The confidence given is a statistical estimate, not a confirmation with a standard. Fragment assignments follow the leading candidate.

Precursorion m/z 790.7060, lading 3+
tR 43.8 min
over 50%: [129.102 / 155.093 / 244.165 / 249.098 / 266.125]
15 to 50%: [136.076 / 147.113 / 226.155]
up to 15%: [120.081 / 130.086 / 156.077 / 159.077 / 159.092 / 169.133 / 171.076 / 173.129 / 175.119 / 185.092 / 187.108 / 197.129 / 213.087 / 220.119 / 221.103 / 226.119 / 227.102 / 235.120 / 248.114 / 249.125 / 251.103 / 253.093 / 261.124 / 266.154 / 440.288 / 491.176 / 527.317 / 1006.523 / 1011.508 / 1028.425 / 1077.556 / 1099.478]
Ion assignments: 147.113 y_1 | 244.165 y_2 | 440.288 y_4 | 527.317 y_5 | 1006.523 y_9 | 1077.556 y_10 | 266.125 b_2 | 129.102 y_1-H2O | 130.086 y_1-NH3 | 226.155 y_2-H2O | 248.114 b_2-H2O | 249.098 b_2-NH3 | 169.133 internal PV-CO | 185.092 internal SP | 197.129 internal PV | 213.087 internal PD | 226.119 internal QP | 251.103 internal YS | 253.093 internal DH | 491.176 internal PDYD | 136.076 immonium Y
Possible identities:
* HQPDYDATIDHATSQYSPVPK [90%]
Elemental formula: C104H152N28O36; Theoretical neutral mass: 2369.0924 Da; Bond coverage: 7 of 20; Observed mass: 2369.096 Da; Residues whose order the peaks leave open: H1-Q2, P3-H11, T13-Y16, P18-V19

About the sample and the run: Sample details: material: conidial surface peptides (trypsin shaving); medium: potato dextrose agar. The digest was prepared with trypsin. Instrument: Q Exactive HF.